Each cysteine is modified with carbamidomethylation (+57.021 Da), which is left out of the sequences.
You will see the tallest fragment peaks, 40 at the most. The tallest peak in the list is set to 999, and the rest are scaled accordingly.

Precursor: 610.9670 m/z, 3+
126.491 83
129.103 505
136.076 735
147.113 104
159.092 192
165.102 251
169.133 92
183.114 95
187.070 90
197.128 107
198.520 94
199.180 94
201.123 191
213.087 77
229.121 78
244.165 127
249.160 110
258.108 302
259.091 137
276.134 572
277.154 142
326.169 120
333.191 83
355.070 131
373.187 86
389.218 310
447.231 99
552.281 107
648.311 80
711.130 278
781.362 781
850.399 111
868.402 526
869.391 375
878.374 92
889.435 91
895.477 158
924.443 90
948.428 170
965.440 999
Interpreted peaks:
m/z 147.113: y1 +K
m/z 333.191: y2 +W
m/z 447.231: y4 +GG
m/z 781.362: y7 +GNY
m/z 868.402: y8 +S
m/z 965.440: y9 +P
m/z 276.134: b2 +FQ
m/z 389.218: b3 +L
m/z 552.281: b4 +Y
m/z 129.103: y1-H2O
m/z 373.187: y3-NH3
m/z 948.428: y9-NH3
m/z 183.114: LS-H2O internal
m/z 201.123: LS internal
m/z 249.160: LY-CO internal
m/z 277.154: LY internal
m/z 136.076: imm. Y
m/z 159.092: imm. W
Match: FQLYLSNPSGNYGGWK (0.99)
Molecular formula: C86H119N21O24 | Calculated mass: 1829.8737 Da | Bond coverage: 9 of 15 | Protein: Proteasome subunit alpha type (SMACR_06967, A0A8S8ZLQ7) | Residues: 145-160 | Protein's organism: Sordaria macrospora | Specificity: one end was not made by the enzyme

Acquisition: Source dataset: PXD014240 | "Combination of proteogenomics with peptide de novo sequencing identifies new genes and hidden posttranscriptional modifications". Taxon: Sordaria macrospora. Experimental condition: strain: R19027 (wild type); genotype: wild type; genome: PRJNA391581; material: mycelium; time: 7 days; medium: BMM liquid medium; method: trypsin digestion, pH 8. For digestion, trypsin was used.